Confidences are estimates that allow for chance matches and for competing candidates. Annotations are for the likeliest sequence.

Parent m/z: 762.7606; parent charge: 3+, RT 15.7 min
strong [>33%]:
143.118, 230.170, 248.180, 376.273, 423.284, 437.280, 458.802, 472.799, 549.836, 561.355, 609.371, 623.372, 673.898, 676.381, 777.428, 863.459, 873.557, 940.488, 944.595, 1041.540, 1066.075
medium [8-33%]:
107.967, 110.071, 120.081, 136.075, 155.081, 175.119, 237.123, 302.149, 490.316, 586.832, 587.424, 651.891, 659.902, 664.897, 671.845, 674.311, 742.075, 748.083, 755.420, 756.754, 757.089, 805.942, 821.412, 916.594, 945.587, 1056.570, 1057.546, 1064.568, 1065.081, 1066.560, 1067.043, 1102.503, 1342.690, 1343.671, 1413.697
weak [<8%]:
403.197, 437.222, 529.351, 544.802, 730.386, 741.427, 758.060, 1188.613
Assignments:
120.081,immonium F
136.075,immonium Y
155.081,int. PG
230.170,tag ion
302.149,int. PGF
376.273,y1
403.197,int. PGFT
437.280,b4²⁺
472.799,b5²⁺
490.316,y2
549.836,b7²⁺
561.355,y3
587.424,b1
623.372,b8²⁺
664.897,b9-H2O²⁺
671.845,y10²⁺
673.898,b9²⁺
676.381,y4
755.420,b10²⁺
756.754,prec-H2O³⁺
757.089,prec-NH3³⁺
777.428,y5
805.942,b11²⁺
863.459,b12²⁺
873.557,b4
916.594,a5
940.488,y6
944.595,b5
1041.540,y7
1188.613,y8
1342.690,y10
1413.697,y11
ID: [TMT6plex]-K[TMT6plex]TGQAPGFTYTDANK[TMT6plex] - near certain
Modifications: a TMT 6/10/11-plex tag on the N-terminus, a TMT 6/10/11-plex tag on K1 and a TMT 6/10/11-plex tag on K15; Formula: C94[13C]12H167N22[15N]3O30; Theoretical neutral mass: 2285.2624 Da; Error: -1.1 ppm; Intensity explained: 65%; Backbone bonds with an ion: 11 of 14; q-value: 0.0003; Precursor neutral mass: 2285.260 Da

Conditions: The analysed material came from Qipengyuania flava. Sample details: strain: 21-3; genome: CP032228; material: cells; genotype: wild type; medium: 2216E marine broth in artificial seawater. Digestion protease: trypsin. How were the spectra acquired? On Q Exactive Plus, using HCD.